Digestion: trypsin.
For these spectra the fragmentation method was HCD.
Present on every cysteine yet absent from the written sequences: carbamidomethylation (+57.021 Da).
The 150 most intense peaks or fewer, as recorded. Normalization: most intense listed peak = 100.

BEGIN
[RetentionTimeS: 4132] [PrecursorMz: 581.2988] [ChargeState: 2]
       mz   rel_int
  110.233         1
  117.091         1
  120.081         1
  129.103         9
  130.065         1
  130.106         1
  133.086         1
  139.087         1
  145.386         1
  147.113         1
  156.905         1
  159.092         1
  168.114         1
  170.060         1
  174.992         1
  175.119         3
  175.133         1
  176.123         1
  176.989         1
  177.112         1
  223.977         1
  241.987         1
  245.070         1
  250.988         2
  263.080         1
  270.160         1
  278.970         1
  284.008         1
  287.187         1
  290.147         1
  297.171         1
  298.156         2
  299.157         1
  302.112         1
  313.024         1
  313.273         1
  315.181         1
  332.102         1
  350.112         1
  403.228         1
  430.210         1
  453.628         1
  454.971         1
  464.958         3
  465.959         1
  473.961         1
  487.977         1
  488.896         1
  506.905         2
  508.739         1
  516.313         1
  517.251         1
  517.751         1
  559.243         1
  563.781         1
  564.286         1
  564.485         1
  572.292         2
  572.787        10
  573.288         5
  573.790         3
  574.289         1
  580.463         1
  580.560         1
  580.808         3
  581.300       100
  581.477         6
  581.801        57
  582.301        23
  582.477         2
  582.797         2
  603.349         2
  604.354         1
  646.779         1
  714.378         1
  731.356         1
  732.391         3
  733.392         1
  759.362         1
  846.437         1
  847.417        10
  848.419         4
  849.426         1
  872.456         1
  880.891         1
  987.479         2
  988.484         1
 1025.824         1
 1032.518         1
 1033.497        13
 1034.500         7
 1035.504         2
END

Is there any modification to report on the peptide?
Yes, the following: deamidation on N8.

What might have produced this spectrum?
KWDESLLN(+0.98)R (confidence 0.99)

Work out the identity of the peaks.
159.092 -> Imm-W, 175.119 -> y1, 176.123 -> y1 13C, 287.187 -> a2, 290.147 -> y2, 297.171 -> b2-H2O, 298.156 -> b2-NH3, 299.157 -> b2-NH3 13C, 302.112 -> int(WD), 315.181 -> b2, 403.228 -> y3, 430.210 -> b3, 508.739 -> y8-NH3²⁺, 516.313 -> y4, 517.251 -> y8²⁺, 517.751 -> y8²⁺ 13C, 572.292 -> precursor-H2O²⁺, 572.787 -> precursor-NH3²⁺, 573.288 -> precursor-NH3²⁺ 13C, 573.790 -> precursor-NH3²⁺ 13C2, 574.289 -> precursor-NH3²⁺ 13C3, 581.300 -> precursor²⁺, 581.801 -> precursor²⁺ 13C, 582.301 -> precursor²⁺ 13C2, 603.349 -> y5, 604.354 -> y5 13C, 714.378 -> y6-H2O, 732.391 -> y6, 733.392 -> y6 13C, 759.362 -> b6, 847.417 -> y7, 848.419 -> y7 13C, 849.426 -> y7 13C2, 872.456 -> b7, 987.479 -> b8, 988.484 -> b8 13C, 1033.497 -> y8, 1034.500 -> y8 13C, 1035.504 -> y8 13C2

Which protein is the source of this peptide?
Beta-defensin 104 (DEFB104A, Q8WTQ1), residues 61 to 69.